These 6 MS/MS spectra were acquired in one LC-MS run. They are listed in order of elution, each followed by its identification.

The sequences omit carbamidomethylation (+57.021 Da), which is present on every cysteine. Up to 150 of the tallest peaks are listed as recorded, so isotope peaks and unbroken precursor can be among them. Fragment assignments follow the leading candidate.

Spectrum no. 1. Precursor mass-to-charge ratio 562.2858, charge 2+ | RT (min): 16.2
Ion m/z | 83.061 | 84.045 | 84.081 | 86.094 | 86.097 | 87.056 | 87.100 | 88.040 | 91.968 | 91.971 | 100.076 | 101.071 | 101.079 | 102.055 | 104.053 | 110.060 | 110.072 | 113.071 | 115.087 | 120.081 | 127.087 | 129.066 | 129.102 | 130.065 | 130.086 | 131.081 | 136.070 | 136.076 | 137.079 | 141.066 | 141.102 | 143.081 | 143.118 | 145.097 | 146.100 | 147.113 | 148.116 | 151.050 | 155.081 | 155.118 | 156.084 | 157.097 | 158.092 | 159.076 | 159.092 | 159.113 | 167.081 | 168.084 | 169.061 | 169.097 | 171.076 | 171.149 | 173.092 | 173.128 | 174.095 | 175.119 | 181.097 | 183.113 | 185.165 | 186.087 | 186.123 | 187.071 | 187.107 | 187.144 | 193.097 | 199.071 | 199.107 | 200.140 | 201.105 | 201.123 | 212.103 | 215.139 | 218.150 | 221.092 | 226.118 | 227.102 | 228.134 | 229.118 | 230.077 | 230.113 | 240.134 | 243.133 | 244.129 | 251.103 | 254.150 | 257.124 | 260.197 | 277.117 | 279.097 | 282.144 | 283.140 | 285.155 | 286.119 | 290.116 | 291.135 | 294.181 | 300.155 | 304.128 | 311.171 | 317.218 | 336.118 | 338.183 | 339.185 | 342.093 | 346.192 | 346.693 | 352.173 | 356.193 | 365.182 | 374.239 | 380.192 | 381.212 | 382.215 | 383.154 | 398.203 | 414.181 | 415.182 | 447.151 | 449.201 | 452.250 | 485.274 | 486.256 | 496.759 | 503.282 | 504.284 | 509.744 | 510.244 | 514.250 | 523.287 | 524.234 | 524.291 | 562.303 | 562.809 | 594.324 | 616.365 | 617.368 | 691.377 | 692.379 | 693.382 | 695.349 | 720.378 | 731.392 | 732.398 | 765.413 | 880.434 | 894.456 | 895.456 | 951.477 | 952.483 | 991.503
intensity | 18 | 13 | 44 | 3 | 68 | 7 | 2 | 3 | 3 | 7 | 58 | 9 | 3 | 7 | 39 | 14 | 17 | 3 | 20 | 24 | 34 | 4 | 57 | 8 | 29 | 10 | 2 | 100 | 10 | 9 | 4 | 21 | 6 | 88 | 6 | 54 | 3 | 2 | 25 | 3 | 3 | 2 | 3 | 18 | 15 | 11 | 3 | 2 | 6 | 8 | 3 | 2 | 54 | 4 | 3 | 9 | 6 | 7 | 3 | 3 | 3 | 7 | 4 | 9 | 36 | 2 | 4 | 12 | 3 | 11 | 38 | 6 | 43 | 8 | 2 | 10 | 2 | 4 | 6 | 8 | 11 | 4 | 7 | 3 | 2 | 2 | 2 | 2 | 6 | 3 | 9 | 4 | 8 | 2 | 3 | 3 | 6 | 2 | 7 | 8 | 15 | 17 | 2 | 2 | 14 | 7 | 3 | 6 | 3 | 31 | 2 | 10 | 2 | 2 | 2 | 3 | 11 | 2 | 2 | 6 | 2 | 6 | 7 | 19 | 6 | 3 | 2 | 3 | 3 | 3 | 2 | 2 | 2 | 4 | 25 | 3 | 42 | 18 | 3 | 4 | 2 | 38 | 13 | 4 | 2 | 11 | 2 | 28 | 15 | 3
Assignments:
| m/z | ion |
|---|---|
| 147.113 | y1+ |
| 294.181 | y2+ |
| 381.212 | y3+ |
| 452.250 | y4+ |
| 523.287 | y5+ |
| 594.324 | y6+ |
| 691.377 | y7+ |
| 346.192 | y7++ |
| 143.081 | b2+ |
| 244.129 | b3+ |
| 129.102 | y1-H2O+ |
| 130.086 | y1-NH3+ |
| 226.118 | b3-H2O+ |
| 283.140 | b4-H2O+ |
| 414.181 | b5-H2O+ |
| 115.087 | a2+ |
| 84.081 | imm. K-NH3 |
| 104.053 | imm. M |
| 120.081 | imm. F |
| 148.116 | y1+ isotope |
| 346.693 | y7++ isotope |
| 382.215 | y3+ isotope |
| 524.291 | y5+ isotope |
| 692.379 | y7+ isotope |
| 693.382 | y7+ 2nd isotope |
ID: AATGMPAAASFK via the M+1 peak
Estimated confidence: 0.99

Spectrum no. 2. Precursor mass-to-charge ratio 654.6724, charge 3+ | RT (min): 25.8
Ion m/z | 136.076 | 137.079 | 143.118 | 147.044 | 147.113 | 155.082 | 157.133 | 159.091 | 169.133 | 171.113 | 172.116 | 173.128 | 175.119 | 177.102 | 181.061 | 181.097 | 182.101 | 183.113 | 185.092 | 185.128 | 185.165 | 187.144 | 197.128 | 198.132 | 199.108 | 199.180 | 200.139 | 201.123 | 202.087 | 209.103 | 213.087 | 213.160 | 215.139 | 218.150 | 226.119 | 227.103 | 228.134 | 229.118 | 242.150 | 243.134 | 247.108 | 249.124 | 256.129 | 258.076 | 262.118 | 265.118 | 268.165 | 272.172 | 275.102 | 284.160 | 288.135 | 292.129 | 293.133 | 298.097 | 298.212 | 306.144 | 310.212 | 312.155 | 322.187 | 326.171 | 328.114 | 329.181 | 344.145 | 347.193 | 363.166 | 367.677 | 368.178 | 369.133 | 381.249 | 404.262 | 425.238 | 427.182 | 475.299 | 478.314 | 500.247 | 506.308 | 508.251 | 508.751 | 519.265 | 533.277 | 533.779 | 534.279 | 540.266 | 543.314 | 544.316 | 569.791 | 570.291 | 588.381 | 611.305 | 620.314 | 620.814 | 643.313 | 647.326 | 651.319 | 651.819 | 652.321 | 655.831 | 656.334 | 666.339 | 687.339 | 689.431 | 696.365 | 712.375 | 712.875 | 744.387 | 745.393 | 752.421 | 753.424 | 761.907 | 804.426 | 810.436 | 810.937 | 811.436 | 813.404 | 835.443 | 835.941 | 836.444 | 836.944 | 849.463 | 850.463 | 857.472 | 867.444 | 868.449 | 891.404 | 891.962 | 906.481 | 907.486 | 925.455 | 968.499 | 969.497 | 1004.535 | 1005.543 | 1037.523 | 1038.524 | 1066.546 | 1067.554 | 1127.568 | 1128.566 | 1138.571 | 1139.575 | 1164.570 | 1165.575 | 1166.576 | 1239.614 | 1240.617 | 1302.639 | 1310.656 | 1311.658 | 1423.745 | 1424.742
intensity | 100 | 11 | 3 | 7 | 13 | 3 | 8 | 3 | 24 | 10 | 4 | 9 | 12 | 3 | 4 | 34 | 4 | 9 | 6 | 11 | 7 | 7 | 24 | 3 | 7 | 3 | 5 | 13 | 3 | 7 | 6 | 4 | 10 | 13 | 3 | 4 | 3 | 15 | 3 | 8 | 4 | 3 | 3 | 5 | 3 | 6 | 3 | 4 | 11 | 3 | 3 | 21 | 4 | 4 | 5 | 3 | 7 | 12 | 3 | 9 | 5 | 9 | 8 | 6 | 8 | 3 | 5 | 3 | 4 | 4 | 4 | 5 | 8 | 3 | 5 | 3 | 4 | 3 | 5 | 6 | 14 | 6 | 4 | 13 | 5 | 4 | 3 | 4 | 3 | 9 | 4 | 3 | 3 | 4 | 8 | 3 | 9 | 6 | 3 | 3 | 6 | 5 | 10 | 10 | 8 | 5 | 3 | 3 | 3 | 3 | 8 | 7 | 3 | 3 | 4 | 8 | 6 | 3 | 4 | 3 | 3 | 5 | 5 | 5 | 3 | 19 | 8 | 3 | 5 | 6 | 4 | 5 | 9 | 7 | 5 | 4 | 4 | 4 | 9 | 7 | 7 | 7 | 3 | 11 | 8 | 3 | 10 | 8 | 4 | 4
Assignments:
| m/z | ion |
|---|---|
| 147.113 | y1+ |
| 218.150 | y2+ |
| 347.193 | y3+ |
| 543.314 | y5+ |
| 329.181 | y6++ |
| 744.387 | y7+ |
| 857.472 | y8+ |
| 1004.535 | y9+ |
| 1164.570 | y10+ |
| 651.319 | y11++ |
| 835.443 | y15++ |
| 292.129 | b2+ |
| 363.166 | b3+ |
| 200.139 | y2-H2O+ |
| 201.123 | y2-NH3+ |
| 275.102 | b2-NH3+ |
| 298.212 | int(ALL) |
| 322.187 | int(LAH) |
| 326.171 | int(PVE) |
| 369.133 | int(AHC) |
| 136.076 | imm. Y |
| 137.079 | imm. Y isotope |
| 293.133 | b2+ isotope |
| 544.316 | y5+ isotope |
| 651.819 | y11++ isotope |
| 652.321 | y11++ 2nd isotope |
| 745.393 | y7+ isotope |
| 835.941 | y15++ isotope |
| 836.444 | y15++ 2nd isotope |
| 836.944 | y15++ 3rd isotope |
| 1005.543 | y9+ isotope |
| 1165.575 | y10+ isotope |
| 1166.576 | y10+ 2nd isotope |
ID: YQALLAHCFISNPVEAK via the M+1 peak
Estimated confidence: 0.99

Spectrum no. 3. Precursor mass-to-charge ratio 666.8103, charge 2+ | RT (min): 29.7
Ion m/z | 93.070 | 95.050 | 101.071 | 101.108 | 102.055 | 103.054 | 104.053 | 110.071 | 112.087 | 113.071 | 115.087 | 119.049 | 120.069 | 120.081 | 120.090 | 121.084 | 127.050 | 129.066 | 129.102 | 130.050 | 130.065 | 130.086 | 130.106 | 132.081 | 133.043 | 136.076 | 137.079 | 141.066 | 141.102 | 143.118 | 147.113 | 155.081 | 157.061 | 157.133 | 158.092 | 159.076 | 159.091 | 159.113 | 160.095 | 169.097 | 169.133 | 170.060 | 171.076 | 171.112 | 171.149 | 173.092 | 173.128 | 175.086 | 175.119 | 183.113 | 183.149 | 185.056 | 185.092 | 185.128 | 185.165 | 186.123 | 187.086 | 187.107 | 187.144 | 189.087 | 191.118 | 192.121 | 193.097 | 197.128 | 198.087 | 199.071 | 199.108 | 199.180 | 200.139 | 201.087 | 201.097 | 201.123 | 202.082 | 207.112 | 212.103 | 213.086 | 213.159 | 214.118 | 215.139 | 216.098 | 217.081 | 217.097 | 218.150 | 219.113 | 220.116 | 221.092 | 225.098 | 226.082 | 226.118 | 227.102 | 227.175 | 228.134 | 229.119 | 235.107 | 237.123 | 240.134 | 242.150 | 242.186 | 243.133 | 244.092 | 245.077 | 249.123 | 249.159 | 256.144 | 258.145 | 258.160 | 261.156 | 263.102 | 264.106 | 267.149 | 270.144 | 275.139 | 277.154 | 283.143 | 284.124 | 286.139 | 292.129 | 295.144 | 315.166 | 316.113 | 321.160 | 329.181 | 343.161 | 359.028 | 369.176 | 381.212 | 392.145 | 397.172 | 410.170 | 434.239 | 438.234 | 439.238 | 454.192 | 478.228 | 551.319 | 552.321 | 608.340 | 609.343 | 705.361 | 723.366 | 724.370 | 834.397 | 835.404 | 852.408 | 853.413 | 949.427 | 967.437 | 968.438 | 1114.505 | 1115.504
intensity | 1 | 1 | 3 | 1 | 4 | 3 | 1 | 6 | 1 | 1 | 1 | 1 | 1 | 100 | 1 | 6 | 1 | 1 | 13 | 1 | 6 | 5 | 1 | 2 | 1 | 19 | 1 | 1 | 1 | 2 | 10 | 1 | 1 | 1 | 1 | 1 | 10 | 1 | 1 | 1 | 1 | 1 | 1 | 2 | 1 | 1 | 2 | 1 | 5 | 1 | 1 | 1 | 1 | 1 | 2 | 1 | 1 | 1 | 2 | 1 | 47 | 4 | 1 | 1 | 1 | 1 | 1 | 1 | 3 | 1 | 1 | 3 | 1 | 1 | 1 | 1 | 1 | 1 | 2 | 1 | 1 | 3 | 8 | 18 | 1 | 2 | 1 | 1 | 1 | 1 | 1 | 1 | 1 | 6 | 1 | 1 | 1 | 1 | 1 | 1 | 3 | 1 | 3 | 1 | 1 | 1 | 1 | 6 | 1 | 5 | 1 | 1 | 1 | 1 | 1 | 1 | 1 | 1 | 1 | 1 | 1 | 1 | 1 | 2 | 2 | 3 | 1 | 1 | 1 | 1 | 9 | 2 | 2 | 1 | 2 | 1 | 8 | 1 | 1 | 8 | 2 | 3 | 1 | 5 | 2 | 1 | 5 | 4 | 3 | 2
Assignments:
| m/z | ion |
|---|---|
| 147.113 | y1+ |
| 218.150 | y2+ |
| 381.212 | y3+ |
| 438.234 | y4+ |
| 551.319 | y5+ |
| 608.340 | y6+ |
| 723.366 | y7+ |
| 852.408 | y8+ |
| 967.437 | y9+ |
| 1114.505 | y10+ |
| 219.113 | b2+ |
| 129.102 | y1-H2O+ |
| 130.086 | y1-NH3+ |
| 200.139 | y2-H2O+ |
| 201.123 | y2-NH3+ |
| 834.397 | y8-H2O+ |
| 949.427 | y9-H2O+ |
| 191.118 | a2+ |
| 143.118 | int(GI-CO) |
| 171.112 | int(GI) |
| 193.097 | int(GY-CO) |
| 207.112 | int(YA-CO) |
| 217.081 | int(DE-CO) |
| 221.092 | int(GY) |
| 228.134 | int(GIG) |
| 235.107 | int(YA) |
| 245.077 | int(DE) |
| 263.102 | int(FD) |
| 267.149 | int(FF-CO) |
| 286.139 | int(N[Deamidated]GI) |
| 292.129 | int(GYA) |
| 295.144 | int(FF) |
| 343.161 | int(N[Deamidated]GIG) |
| 392.145 | int(FDE) |
| 410.170 | int(FFD) |
| 101.108 | imm. K |
| 102.055 | imm. E |
| 120.081 | imm. F |
| 136.076 | imm. Y |
| 121.084 | imm. F isotope |
| 137.079 | imm. Y isotope |
| 192.121 | a2+ isotope |
| 220.116 | b2+ isotope |
| 264.106 | int(FD) isotope |
| 439.238 | y4+ isotope |
| 552.321 | y5+ isotope |
| 609.343 | y6+ isotope |
| 724.370 | y7+ isotope |
| 835.404 | y8-H2O+ isotope |
| 853.413 | y8+ isotope |
| 968.438 | y9+ isotope |
| 1115.504 | y10+ isotope |
ID: AFFDEN[Deamidated]GIGYAK
Estimated confidence: 0.99

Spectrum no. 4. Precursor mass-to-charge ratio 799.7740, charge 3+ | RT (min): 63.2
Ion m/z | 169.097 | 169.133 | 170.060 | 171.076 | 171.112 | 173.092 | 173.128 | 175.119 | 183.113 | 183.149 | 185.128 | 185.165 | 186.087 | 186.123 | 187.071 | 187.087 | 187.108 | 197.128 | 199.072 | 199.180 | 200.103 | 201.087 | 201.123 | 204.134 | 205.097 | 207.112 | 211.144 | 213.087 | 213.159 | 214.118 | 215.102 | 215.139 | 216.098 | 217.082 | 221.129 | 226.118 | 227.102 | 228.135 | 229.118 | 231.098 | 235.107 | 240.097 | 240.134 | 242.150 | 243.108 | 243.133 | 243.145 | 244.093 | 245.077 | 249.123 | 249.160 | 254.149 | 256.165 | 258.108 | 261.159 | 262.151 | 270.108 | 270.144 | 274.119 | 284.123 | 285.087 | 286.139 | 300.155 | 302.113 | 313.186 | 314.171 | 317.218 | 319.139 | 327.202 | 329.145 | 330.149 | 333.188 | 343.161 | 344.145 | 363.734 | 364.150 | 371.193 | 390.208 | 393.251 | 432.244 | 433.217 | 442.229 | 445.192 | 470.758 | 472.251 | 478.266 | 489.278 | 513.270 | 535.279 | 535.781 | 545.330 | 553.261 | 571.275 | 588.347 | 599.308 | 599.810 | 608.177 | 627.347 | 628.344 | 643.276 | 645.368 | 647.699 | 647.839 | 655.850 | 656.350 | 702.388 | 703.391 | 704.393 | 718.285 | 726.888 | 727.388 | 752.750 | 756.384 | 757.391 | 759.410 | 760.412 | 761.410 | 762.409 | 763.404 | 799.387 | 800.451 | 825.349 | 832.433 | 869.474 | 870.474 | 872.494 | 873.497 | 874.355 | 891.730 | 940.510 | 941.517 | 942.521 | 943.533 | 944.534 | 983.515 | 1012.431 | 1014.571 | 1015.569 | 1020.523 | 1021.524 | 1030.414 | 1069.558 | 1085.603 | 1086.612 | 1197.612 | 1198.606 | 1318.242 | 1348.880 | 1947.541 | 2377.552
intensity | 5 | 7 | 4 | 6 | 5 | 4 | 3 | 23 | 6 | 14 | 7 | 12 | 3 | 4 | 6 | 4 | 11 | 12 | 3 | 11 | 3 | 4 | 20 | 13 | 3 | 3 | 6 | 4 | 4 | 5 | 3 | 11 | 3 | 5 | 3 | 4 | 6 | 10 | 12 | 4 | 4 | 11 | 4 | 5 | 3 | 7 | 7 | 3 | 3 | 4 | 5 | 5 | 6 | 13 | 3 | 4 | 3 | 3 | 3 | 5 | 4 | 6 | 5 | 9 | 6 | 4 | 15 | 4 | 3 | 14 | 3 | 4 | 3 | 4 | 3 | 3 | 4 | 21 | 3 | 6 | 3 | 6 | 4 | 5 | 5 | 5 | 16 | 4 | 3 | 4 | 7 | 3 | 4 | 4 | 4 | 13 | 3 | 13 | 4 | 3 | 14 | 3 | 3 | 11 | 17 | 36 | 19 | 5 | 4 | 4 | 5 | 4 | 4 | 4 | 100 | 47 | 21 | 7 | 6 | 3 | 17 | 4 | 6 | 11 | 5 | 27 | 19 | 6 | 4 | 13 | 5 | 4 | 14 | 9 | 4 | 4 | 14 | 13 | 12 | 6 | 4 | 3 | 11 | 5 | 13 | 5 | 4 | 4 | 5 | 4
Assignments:
| m/z | ion |
|---|---|
| 175.119 | y1+ |
| 262.151 | y2+ |
| 333.188 | y3+ |
| 390.208 | y4+ |
| 489.278 | y5+ |
| 588.347 | y6+ |
| 645.368 | y7+ |
| 702.388 | y8+ |
| 759.410 | y9+ |
| 872.494 | y10+ |
| 943.533 | y11+ |
| 1014.571 | y12+ |
| 1085.603 | y13+ |
| 215.102 | b2+ |
| 329.145 | b3+ |
| 627.347 | b6+ |
| 756.384 | b7+ |
| 869.474 | b8+ |
| 940.510 | b9+ |
| 470.758 | b9++ |
| 1069.558 | b10+ |
| 535.279 | b10++ |
| 1197.612 | b11+ |
| 599.308 | b11++ |
| 655.850 | b12++ |
| 726.888 | b14++ |
| 472.251 | y5-NH3+ |
| 249.123 | b5-NH3++ |
| 187.108 | a2+ |
| 171.112 | int(GI) |
| 173.092 | int(AE-CO) |
| 185.128 | int(LA) |
| 186.123 | int(KG) |
| 201.087 | int(AE) |
| 214.118 | int(VN) |
| 215.139 | int(IE-CO) |
| 216.098 | int(GAS) |
| 228.135 | int(LGG) |
| 240.097 | int(EQ-H2O) |
| 242.150 | int(QL) |
| 243.133 | int(IE) |
| 243.145 | int(NK) |
| 256.165 | int(LAA) |
| 258.108 | int(EQ) |
| 300.155 | int(GIE) |
| 313.186 | int(QLA) |
| 314.171 | int(ELA) |
| 327.202 | int(LAAA) |
| 371.193 | int(EQL) |
| 442.229 | int(LAEQ) |
| 330.149 | b3+ isotope |
| 535.781 | b10++ isotope |
| 599.810 | b11++ isotope |
| 656.350 | b12++ isotope |
| 703.391 | y8+ isotope |
| 704.393 | y8+ 2nd isotope |
| 727.388 | b14++ isotope |
| 757.391 | b7+ isotope |
| 760.412 | y9+ isotope |
| 761.410 | y9+ 2nd isotope |
| 762.409 | y9+ 3rd isotope |
| 870.474 | b8+ isotope |
| 873.497 | y10+ isotope |
| 941.517 | b9+ isotope |
| 942.521 | b9+ 2nd isotope |
| 944.534 | y11+ isotope |
| 1015.569 | y12+ isotope |
| 1086.612 | y13+ isotope |
| 1198.606 | b11+ isotope |
ID: DVNKGIELAEQLAAALGGGVVGASR via the M+2 peak
Estimated confidence: 0.99

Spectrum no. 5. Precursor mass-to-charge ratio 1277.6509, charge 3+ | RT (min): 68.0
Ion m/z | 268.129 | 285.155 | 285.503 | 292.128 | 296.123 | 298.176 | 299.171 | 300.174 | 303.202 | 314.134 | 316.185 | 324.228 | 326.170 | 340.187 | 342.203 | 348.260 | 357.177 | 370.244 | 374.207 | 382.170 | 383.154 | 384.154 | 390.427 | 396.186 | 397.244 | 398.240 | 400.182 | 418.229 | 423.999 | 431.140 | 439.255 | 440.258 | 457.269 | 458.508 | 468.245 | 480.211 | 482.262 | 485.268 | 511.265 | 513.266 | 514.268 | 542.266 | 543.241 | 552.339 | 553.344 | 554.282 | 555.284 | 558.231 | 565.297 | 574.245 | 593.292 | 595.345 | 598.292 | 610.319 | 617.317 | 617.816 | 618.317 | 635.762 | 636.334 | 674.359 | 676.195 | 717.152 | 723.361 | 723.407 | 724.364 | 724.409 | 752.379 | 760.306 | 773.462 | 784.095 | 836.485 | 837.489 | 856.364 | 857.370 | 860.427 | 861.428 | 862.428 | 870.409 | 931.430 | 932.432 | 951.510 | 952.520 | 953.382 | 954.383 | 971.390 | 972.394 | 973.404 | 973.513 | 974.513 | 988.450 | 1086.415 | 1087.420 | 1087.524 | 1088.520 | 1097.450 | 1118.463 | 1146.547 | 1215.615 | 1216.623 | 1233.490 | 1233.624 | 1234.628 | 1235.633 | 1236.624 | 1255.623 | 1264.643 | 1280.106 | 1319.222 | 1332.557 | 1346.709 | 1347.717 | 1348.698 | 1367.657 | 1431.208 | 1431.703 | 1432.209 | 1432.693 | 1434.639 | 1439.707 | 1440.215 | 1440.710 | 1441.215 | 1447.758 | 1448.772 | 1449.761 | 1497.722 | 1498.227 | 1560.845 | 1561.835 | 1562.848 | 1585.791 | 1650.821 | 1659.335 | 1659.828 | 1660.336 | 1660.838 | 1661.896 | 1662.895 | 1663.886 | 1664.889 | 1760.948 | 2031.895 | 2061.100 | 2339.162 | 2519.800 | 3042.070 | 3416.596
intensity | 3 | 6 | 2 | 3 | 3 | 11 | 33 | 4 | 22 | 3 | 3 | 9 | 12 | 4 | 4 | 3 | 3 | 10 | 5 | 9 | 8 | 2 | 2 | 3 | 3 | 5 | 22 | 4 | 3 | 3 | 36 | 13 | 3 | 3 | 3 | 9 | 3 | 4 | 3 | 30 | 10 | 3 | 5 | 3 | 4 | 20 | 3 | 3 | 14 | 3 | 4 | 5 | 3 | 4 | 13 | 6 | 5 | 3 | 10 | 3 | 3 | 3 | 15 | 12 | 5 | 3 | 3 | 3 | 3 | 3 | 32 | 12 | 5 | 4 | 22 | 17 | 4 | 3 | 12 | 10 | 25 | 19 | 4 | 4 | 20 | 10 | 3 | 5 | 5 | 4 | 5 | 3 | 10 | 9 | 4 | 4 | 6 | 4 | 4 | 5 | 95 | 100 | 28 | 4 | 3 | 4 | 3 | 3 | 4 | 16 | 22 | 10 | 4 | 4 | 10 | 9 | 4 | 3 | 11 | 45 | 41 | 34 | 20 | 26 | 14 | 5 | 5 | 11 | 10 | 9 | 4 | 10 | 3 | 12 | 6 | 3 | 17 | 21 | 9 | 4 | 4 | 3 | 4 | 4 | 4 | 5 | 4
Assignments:
| m/z | ion |
|---|---|
| 303.202 | y3+ |
| 418.229 | y4+ |
| 565.297 | y5+ |
| 636.334 | y6+ |
| 723.361 | y7+ |
| 860.427 | y8+ |
| 973.513 | y9+ |
| 1233.624 | y11+ |
| 617.317 | y11++ |
| 1346.709 | y12+ |
| 1447.758 | y13+ |
| 1560.845 | y14+ |
| 1661.896 | y15+ |
| 1760.948 | y16+ |
| 1439.707 | y27++ |
| 299.171 | b3+ |
| 398.240 | b4+ |
| 513.266 | b5+ |
| 610.319 | b6+ |
| 723.407 | b7+ |
| 836.485 | b8+ |
| 951.510 | b9+ |
| 1264.643 | b12+ |
| 1215.615 | y11-H2O+ |
| 1431.208 | y27-NH3++ |
| 593.292 | b6-NH3+ |
| 1659.828 | b17-H2O+ |
| 370.244 | a4+ |
| 485.268 | a5+ |
| 285.155 | int(QGV) |
| 296.123 | int(PSE-H2O) |
| 298.176 | int(TLT-H2O) |
| 314.134 | int(PSE) |
| 316.185 | int(TLT) |
| 324.228 | int(PIL) |
| 326.170 | int(DPI) |
| 342.203 | int(ILD) |
| 357.177 | int(EGGL) |
| 374.207 | int(LPY) |
| 400.182 | int(QGVD) |
| 431.140 | int(GEED) |
| 439.255 | int(DPIL) |
| 511.265 | int(PYLH) |
| 300.174 | b3+ isotope |
| 440.258 | int(DPIL) isotope |
| 514.268 | b5+ isotope |
| 617.816 | y11++ isotope |
| 618.317 | y11++ 2nd isotope |
| 724.364 | y7+ isotope |
| 724.409 | b7+ isotope |
| 837.489 | b8+ isotope |
| 861.428 | y8+ isotope |
| 862.428 | y8+ 2nd isotope |
| 952.520 | b9+ isotope |
| 974.513 | y9+ isotope |
| 1216.623 | y11-H2O+ isotope |
| 1234.628 | y11+ isotope |
| 1235.633 | y11+ 2nd isotope |
| 1347.717 | y12+ isotope |
| 1431.703 | y27-NH3++ isotope |
| 1432.209 | y27-NH3++ 2nd isotope |
| 1440.215 | y27++ isotope |
| 1440.710 | y27++ 2nd isotope |
| 1441.215 | y27++ 3rd isotope |
| 1448.772 | y13+ isotope |
| 1561.835 | y14+ isotope |
| 1562.848 | y14+ 2nd isotope |
| 1660.838 | b17-H2O+ isotope |
| 1662.895 | y15+ isotope |
| 1663.886 | y15+ 2nd isotope |
| 1664.889 | y15+ 3rd isotope |
ID: IQGVDPILDPSEGGLGEEDFVTLTLPYLHSAFDGVK via the M+2 peak
Estimated confidence: 0.99

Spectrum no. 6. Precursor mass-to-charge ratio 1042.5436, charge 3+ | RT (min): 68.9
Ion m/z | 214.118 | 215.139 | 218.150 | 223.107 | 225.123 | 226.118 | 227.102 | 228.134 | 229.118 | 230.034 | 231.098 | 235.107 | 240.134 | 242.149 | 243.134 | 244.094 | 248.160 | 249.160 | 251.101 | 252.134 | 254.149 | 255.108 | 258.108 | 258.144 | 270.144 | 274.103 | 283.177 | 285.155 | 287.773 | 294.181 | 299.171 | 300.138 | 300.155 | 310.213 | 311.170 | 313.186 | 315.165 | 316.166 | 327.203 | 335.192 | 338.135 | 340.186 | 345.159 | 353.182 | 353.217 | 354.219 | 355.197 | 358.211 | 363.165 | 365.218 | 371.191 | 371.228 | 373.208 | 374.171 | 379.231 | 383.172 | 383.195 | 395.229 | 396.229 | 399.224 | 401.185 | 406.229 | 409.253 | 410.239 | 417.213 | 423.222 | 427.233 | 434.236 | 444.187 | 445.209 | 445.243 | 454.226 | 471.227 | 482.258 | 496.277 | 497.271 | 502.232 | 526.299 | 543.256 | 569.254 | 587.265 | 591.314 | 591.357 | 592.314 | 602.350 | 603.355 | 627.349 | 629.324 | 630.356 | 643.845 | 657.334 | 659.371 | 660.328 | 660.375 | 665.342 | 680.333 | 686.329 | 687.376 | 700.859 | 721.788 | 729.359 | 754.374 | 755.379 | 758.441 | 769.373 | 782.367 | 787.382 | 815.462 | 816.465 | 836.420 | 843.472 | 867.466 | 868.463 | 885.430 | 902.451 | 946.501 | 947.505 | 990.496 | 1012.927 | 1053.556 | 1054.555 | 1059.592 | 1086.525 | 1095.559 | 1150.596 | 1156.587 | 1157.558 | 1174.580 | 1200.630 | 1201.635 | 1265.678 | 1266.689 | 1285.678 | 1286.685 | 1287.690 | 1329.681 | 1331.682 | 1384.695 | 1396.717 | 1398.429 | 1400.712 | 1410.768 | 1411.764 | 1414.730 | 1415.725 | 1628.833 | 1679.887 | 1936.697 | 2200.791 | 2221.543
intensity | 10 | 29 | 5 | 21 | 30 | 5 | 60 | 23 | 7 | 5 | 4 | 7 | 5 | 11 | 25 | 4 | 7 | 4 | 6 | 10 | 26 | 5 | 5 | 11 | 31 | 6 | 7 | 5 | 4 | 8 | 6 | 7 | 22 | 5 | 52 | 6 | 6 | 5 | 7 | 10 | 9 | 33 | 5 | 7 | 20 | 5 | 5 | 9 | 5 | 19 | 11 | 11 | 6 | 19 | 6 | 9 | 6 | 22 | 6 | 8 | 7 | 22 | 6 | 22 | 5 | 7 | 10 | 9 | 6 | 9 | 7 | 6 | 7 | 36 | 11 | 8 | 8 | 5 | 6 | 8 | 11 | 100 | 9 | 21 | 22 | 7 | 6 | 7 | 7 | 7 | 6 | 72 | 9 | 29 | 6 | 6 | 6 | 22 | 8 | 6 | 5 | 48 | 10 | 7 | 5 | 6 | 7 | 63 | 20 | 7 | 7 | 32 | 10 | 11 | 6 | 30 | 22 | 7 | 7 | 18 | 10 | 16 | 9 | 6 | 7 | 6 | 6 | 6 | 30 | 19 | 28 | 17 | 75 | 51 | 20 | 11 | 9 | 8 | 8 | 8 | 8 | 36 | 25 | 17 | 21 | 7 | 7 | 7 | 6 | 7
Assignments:
| m/z | ion |
|---|---|
| 248.160 | y2+ |
| 335.192 | y3+ |
| 406.229 | y4+ |
| 602.350 | y6+ |
| 659.371 | y7+ |
| 758.441 | y8+ |
| 815.462 | y9+ |
| 946.501 | y10+ |
| 1059.592 | y11+ |
| 1285.678 | y13+ |
| 1414.730 | y14+ |
| 243.134 | b2+ |
| 300.155 | b3+ |
| 399.224 | b4+ |
| 1086.525 | b10+ |
| 1384.695 | b14+ |
| 1396.717 | y14-H2O+ |
| 225.123 | b2-H2O+ |
| 482.258 | b5-H2O+ |
| 215.139 | a2+ |
| 371.228 | a4+ |
| 214.118 | int(GGV) |
| 228.134 | int(VAG) |
| 240.134 | int(GVT-H2O) |
| 242.149 | int(GAL) |
| 254.149 | int(VGP) |
| 258.144 | int(GVT) |
| 299.171 | int(VAGA) |
| 300.138 | int(PMA) |
| 311.170 | int(GVGP) |
| 313.186 | int(AGAL) |
| 327.203 | int(LGGV) |
| 340.186 | int(PEI) |
| 345.159 | int(MGVG) |
| 353.217 | int(VGPV) |
| 355.197 | int(GVTP) |
| 374.171 | int(EIM) |
| 383.195 | int(GVEP) |
| 401.185 | int(TPMA) |
| 471.227 | int(PEIM) |
| 587.265 | int(PMATW) |
| 686.329 | int(PMATWV) |
| 354.219 | int(VGPV) isotope |
| 603.355 | y6+ isotope |
| 660.375 | y7+ isotope |
| 816.465 | y9+ isotope |
| 947.505 | y10+ isotope |
| 1286.685 | y13+ isotope |
| 1287.690 | y13+ 2nd isotope |
| 1415.725 | y14+ isotope |
ID: ELGVTPMATWVAGALGGVEPEIMGVGPVASTK via the M+1 peak
Estimated confidence: 0.99

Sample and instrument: Proteolysis was carried out with trypsin. Instrument used: Q Exactive. Fragmentation used: HCD.